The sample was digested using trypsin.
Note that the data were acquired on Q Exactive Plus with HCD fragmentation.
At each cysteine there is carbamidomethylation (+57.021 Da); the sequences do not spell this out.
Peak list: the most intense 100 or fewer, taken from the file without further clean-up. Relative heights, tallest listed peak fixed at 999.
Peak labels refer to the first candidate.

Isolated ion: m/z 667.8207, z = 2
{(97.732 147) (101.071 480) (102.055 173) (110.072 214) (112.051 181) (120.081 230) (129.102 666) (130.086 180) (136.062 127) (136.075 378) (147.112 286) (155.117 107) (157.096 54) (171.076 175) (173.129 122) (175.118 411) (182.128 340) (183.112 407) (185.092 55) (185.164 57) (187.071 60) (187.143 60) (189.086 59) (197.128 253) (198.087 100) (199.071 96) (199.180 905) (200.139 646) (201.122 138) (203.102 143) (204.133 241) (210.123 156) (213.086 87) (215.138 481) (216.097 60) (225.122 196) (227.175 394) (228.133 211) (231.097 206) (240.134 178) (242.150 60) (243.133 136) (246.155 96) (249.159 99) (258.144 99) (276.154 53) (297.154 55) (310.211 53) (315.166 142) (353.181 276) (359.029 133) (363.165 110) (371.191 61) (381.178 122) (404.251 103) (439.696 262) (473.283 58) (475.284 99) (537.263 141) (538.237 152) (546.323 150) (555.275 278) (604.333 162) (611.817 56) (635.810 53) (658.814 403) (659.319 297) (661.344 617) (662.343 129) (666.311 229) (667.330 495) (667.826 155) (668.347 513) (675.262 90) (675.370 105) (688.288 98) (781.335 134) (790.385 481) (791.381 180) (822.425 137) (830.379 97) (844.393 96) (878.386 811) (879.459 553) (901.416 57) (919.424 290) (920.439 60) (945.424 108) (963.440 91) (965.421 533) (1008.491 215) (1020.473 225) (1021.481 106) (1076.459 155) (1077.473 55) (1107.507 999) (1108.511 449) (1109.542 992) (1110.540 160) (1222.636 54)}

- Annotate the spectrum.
  y1 at 175.12 | y2 at 246.16 | y4 at 473.28 | y6 at 661.34 | y7 at 790.39 | y8 at 919.42 | y9 at 1020.47 | y10 at 1107.51 | b2 at 228.13 | b3 at 315.17 | y8-H2O at 901.42 | b2-H2O at 210.12 | b3-H2O at 297.15 | a1 at 101.07 | a2 at 200.14 | prec-H2O++ at 658.81 | immonium E at 102.06 | prec-H2O++ M+1 at 659.32 | y6 M+1 at 662.34 | y7 M+1 at 791.38 | y9 M+1 at 1021.48 | y10 M+1 at 1108.51

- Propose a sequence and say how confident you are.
  QVSTEEGMNLAR
Probability correct: 0.99
Alternatives: none in contention
Probably co-isolated: ELQSPDEGFEGK (2+, m/z 668.31): y1 at 147.11 | y2 at 204.13 | b2 at 243.13 | b3 at 371.19 | y5 at 537.26 | b5 at 555.28 | y6 at 666.31 | y7 at 781.34 | y8 at 878.39 | y9 at 965.42